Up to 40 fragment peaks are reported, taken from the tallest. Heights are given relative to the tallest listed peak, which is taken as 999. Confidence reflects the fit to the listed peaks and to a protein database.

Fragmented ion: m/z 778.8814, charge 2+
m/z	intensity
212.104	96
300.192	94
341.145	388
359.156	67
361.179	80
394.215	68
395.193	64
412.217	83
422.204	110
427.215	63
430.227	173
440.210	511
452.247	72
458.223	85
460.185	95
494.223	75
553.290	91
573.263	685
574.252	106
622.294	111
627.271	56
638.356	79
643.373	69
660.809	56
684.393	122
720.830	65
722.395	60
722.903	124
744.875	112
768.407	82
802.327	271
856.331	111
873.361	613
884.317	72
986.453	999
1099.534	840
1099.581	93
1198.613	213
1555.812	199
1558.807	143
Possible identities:
1. EGATVILANDPDADR (prob. 99%)
Modified residues: none | Formula: C64H105N19O26 | Calculated mass: 1555.7478 Da | Precursor error: +0.3 ppm | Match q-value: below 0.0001 | Precursor neutral mass: 1555.748 Da | Order not shown by the fragments: E1-T4, N9-D10, P11-D12, A13-R15
Identified fragments:
- 361.18: y3
- 573.26: y5
- 802.33: y7
- 873.36: y8
- 986.45: y9
- 1099.53: y10
- 1198.61: y11
- 359.16: b4
- 458.22: b5
- 684.39: b7
- 856.33: y8-NH3
- 341.15: b4-H2O
- 440.21: b5-H2O
- 553.29: b6-H2O
- 430.23: a5

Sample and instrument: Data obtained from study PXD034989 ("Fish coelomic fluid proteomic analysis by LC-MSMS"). Proteins were digested with trypsin. Note that the instrument was timsTOF Pro.